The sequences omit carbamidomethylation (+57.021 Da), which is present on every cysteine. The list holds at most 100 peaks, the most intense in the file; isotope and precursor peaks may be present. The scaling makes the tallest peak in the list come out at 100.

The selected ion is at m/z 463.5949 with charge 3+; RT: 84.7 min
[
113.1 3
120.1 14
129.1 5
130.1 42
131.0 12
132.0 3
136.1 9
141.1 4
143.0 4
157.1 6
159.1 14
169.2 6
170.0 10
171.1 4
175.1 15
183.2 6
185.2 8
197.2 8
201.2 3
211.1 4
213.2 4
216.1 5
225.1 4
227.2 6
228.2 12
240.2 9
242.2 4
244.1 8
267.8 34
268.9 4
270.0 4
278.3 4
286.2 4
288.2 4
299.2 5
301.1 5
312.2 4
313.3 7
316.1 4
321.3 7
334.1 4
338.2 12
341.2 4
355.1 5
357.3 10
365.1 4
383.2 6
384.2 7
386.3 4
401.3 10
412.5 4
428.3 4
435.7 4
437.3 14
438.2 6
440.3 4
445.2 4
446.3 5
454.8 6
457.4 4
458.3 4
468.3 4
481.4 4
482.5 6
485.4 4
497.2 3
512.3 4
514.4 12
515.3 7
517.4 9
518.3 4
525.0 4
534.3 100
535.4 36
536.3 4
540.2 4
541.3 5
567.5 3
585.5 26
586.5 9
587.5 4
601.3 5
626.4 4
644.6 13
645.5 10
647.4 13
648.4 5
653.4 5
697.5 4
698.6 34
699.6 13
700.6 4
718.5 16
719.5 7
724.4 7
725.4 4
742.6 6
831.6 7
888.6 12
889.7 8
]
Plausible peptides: {"GTVGWGLALPVYR": "confident, 99%"}
Mods: none; Share of listed intensity explained: 40%; Backbone bonds with an ion: 8 of 12; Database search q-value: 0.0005; Protein's organism: Toxoplasma gondii; Measured neutral mass: 1387.763 Da
Peak identities: 130.1 = b3++ | 136.1 = imm. Y | 141.1 = b2-H2O | 175.1 = y1 | 240.2 = b3-H2O | 267.8 = y4++ | 338.2 = y2 | 437.3 = y3 | 517.4 = b11-H2O++ or y4-NH3 | 534.3 = y4 | 535.4 = y4 isotope | 647.4 = y5 | 648.4 = y5 isotope | 718.5 = y6 | 719.5 = y6 isotope | 888.6 = y8 | 889.7 = y8 isotope

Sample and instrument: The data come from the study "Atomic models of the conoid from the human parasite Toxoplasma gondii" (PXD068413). Species of origin: Toxoplasma gondii. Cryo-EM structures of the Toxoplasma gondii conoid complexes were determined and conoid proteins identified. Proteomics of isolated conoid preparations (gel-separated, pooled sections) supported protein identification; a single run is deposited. Isolated conoid preparation run on 12% Bis-Tris SDS-PAGE, lanes cut into three sections and pooled, in-gel trypsin digestion; 2 h gradient on C18 CSH nanocolumn, Orbitrap Eclipse OT-IT-HCD. The sample was digested using trypsin. The peptides were measured on Orbitrap Eclipse. Expect fragment mass errors of up to 0.5 m/z.